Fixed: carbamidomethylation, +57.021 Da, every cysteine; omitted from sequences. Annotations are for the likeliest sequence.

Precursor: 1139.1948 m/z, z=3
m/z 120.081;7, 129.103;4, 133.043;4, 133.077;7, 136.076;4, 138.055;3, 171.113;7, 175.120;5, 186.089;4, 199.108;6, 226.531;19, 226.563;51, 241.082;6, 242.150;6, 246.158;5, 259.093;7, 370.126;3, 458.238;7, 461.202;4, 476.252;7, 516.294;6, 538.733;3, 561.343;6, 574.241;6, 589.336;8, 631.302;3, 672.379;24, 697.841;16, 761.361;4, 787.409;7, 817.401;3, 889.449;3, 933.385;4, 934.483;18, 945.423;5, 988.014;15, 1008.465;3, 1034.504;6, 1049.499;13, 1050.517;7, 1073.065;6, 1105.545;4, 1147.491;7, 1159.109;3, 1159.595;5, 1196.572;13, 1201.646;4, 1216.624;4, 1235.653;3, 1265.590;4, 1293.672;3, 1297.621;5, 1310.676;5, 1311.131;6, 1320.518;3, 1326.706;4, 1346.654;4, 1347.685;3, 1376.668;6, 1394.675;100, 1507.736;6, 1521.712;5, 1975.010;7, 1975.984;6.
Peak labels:
m/z 175.120: y1
m/z 246.158: y2
m/z 516.294: y5
m/z 672.379: y7
m/z 787.409: y8
m/z 934.483: y9
m/z 1049.499: y10
m/z 1196.572: y11
m/z 1297.621: y12
m/z 1394.675: y13
m/z 697.841: y13++
m/z 1507.736: y14
m/z 242.150: b3
m/z 476.252: b5
m/z 589.336: b6
m/z 1034.504: b10
m/z 1105.545: b11
m/z 1265.590: b12
m/z 1521.712: b15
m/z 1376.668: y13-H2O
m/z 1147.491: y21-NH3++
m/z 458.238: b5-H2O
m/z 561.343: a6
m/z 171.113: internal GI
m/z 186.089: internal AN
m/z 199.108: internal PT
m/z 241.082: internal EE-H2O
m/z 259.093: internal EE
m/z 461.202: internal PTFD
m/z 120.081: imm. F
m/z 133.043: imm. C(cam)
Peptide: AGISFISTEQACANAEEEIPTFDFDGVQAAAR
Est. probability: 0.99
Alternative assignments: nothing close
PTMs: only the fixed ones
Formula: C147H223N39O53S
Explained intensity: 60%
Bond coverage: 18 of 31
Source protein: Glycoside hydrolase family 92 protein (FOMPIDRAFT_62080, S8F5G2)
Residues: 273-304
Neutral mass: 3414.563 Da

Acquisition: Biological source: Fomitopsis pinicola. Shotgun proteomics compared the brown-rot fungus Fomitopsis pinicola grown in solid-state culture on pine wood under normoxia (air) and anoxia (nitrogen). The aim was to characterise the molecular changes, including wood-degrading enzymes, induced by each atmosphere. The digesting enzyme was trypsin. The instrument was Orbitrap Exploris 480.